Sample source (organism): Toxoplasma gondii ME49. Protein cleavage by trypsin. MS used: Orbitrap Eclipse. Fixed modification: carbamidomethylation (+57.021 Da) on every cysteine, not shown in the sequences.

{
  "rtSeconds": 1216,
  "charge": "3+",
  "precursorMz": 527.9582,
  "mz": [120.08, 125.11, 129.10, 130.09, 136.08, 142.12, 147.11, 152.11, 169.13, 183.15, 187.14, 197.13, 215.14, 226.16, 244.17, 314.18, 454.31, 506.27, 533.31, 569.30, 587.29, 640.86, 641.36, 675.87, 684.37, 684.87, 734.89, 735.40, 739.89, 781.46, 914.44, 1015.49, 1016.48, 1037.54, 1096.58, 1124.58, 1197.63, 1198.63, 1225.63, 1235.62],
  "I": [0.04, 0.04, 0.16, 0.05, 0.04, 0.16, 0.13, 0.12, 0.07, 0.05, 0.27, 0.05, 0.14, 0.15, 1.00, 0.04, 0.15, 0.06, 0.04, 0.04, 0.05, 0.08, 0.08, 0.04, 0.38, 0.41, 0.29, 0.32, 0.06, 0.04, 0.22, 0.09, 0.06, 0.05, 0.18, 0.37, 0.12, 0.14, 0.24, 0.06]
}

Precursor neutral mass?
It comes to 1580.853 Da, via (m/z − 1.00728) × 3.

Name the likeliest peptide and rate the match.
LTSSQQRPTEPLPK
ID confidence: 0.99

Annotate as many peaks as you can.
y1-18	129.10
y1-17	130.09
y1	147.11
a2	187.14
b2-18	197.13
b2	215.14
y2-18	226.16
y2	244.17
y4	454.31
y9^2	533.31
y11^2	640.86
y11^2 13C	641.36
y12^2	684.37
y12^2 13C	684.87
y13^2	734.89
y13^2 13C	735.40
y7	781.46
a11	1197.63
a11 13C	1198.63
b11	1225.63

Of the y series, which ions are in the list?
y1, y2, y4, y7, y9, y11, y12 and y13.

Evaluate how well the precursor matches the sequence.
Error in ppm: +0.3 (calculated m/z 527.9580).

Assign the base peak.
It is y2 at m/z 244.17: the last 2 residues (PK), charge 1+.